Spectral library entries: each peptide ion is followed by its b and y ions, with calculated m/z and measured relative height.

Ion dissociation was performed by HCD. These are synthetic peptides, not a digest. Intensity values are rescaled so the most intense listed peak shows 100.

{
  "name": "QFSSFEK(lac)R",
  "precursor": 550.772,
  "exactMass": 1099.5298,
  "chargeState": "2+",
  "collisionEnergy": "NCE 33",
  "ions": [[175.119, 100, "y1"], [276.134, 9, "b2"], [363.166, 7, "b3"], [375.235, 29, "y2"], [504.278, 31, "y3"], [651.346, 23, "y4"], [738.378, 26, "y5"], [825.410, 88, "y6"], [972.479, 16, "y7"]]
}

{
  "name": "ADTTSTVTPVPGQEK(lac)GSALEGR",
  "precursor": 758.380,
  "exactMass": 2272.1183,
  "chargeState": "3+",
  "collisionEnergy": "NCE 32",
  "ions": [[175.119, 27, "y1"], [181.095, 1, "y3^2"], [187.071, 2, "b2"], [232.140, 13, "y2"], [288.119, 4, "b3"], [345.182, 2, "y7^2"], [361.183, 9, "y3"], [445.241, 1, "y8^2"], [474.267, 4, "y4"], [476.199, 3, "b5"], [545.304, 3, "y5"], [573.791, 6, "y10^2"], [577.246, 4, "b6"], [602.302, 5, "y11^2"], [632.336, 6, "y6"], [650.828, 100, "y12^2"], [676.315, 1, "b7"], [689.358, 31, "y7"], [700.362, 6, "y13^2"], [748.889, 5, "y14^2"], [777.362, 3, "b8"], [799.413, 16, "y15^2"], [874.415, 1, "b9"], [889.474, 8, "y8"], [900.437, 1, "b18^2"], [973.484, 2, "b10"], [993.511, 3, "y19^2"], [1018.516, 8, "y9"], [1070.536, 2, "b11"], [1146.575, 4, "y10"], [1203.596, 7, "y11"], [1255.616, 1, "b13"], [1300.649, 31, "y12"], [1399.718, 2, "y13"], [1496.770, 2, "y14"]]
}

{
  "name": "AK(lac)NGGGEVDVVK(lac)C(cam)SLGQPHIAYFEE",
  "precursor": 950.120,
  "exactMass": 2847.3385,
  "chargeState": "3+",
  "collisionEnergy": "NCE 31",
  "ions": [[148.060, 56, "y1"], [272.160, 96, "b2"], [386.203, 31, "b3"], [393.193, 5, "b8^2"], [424.171, 44, "y3"], [443.225, 17, "b4"], [450.707, 13, "b9^2"], [500.241, 40, "b10^2"], [500.246, 40, "b5"], [557.268, 7, "b6"], [587.235, 9, "y4"], [649.833, 11, "b12^2"], [652.320, 2, "y11^2"], [686.310, 45, "b7"], [729.848, 3, "b13^2"], [771.356, 8, "y6"], [775.851, 8, "y13^2"], [785.379, 23, "b8"], [900.406, 49, "b9"], [908.415, 18, "y7"], [970.973, 18, "b18^2"], [999.474, 44, "b10"], [1005.468, 100, "y8"], [1082.025, 7, "y18^2"], [1098.543, 65, "b11"], [1133.526, 8, "y9"], [1146.546, 7, "y19^2"], [1190.548, 32, "y10"], [1213.094, 1, "b22^2"], [1298.659, 9, "b12"], [1303.632, 20, "y11"], [1390.664, 21, "y12"]]
}